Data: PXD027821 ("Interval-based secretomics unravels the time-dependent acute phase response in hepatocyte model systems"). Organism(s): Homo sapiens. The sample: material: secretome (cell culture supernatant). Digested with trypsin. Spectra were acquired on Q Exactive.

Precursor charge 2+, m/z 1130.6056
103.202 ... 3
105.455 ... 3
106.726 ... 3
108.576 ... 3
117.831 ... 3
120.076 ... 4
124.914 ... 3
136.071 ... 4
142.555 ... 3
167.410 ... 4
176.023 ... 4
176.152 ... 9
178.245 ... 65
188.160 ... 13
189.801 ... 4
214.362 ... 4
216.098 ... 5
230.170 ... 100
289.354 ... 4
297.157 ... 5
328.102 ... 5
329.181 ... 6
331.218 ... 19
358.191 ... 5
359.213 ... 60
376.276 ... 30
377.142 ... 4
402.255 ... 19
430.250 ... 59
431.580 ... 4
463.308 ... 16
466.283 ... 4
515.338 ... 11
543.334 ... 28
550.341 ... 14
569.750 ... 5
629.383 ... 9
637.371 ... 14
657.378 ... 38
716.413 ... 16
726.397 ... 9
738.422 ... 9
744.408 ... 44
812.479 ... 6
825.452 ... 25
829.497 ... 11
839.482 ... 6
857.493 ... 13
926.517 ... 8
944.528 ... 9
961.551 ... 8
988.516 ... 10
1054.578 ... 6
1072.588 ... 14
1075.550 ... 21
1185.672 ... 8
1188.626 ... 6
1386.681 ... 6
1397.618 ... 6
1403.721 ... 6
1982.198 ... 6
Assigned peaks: 376.276 y1, 463.308 y2, 550.341 y3, 637.371 y4, 738.422 y5, 825.452 y6, 988.516 y7, 1075.550 y8, 1188.626 y9, 1403.721 y11, 359.213 b1, 430.250 b2, 543.334 b3, 657.378 b4, 744.408 b5, 857.493 b6, 944.528 b7, 1072.588 b8, 1185.672 b9, 726.397 b5-H2O, 839.482 b6-H2O, 926.517 b7-H2O, 1054.578 b8-H2O, 331.218 a1, 402.255 a2, 515.338 a3, 629.383 a4, 716.413 a5, 829.497 a6, 216.098 internal SQ, 329.181 internal LSQ, 230.170 whole tag
Top candidate: (tmt)-EALNSLSQLSYSTSSSK(tmt)
Match probability: 99%
Mass error: -1.5 ppm
Explained intensity: 76%
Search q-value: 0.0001
Species: Homo sapiens
Observed mass: 2259.197 Da